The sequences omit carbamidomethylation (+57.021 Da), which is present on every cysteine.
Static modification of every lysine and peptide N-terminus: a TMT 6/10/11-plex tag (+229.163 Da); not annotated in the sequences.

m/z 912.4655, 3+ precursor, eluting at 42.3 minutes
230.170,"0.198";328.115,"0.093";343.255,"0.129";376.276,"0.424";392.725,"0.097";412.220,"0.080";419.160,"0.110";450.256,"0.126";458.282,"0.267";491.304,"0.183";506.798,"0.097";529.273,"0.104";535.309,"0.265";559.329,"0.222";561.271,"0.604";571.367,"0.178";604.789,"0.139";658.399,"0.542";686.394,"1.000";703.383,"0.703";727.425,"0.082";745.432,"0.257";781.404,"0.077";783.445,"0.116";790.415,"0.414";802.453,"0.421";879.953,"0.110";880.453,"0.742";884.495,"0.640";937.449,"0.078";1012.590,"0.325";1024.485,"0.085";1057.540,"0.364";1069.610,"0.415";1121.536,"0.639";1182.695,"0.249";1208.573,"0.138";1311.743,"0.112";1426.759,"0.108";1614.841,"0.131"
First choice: ETVVSGPLGIEDTSPSM[Oxidation]SPDDK 0.99
PTMs: oxidation on M17 | Elemental formula: C110[13C]8H193N25[15N]2O44S | Error: +4.5 ppm | Intensity explained: 65% | Cleavages seen: 17 of 21 | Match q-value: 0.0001 | Precursor neutral mass: 2734.375 Da | Order taken from the database: E1-V3, P7-L8, P19-D20
Ions assigned: 230.170 -> whole tag | 328.115 -> int PDD | 376.276 -> y1 | 419.160 -> int SPSM[Oxidation] | 491.304 -> y2 | 529.273 -> y8-CH4SO^2 | 559.329 -> b3 | 561.271 -> y8^2 | 604.789 -> y9^2 | 658.399 -> b4 | 703.383 -> y4 | 727.425 -> b5-H2O | 745.432 -> b5 | 790.415 -> y5 | 802.453 -> b6 | 937.449 -> y6 | 1012.590 -> b8 | 1024.485 -> y7 | 1057.540 -> y8-CH4SO | 1069.610 -> b9 | 1121.536 -> y8 | 1182.695 -> b10 | 1208.573 -> y9 | 1311.743 -> b11 | 1426.759 -> b12 | 1614.841 -> b14

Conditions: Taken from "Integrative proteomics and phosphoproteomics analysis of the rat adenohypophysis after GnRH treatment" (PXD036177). The sample derives from Rattus norvegicus. Enzymatic digestion was performed using trypsin. Fragmentation by HCD; spectra measured on Q Exactive HF.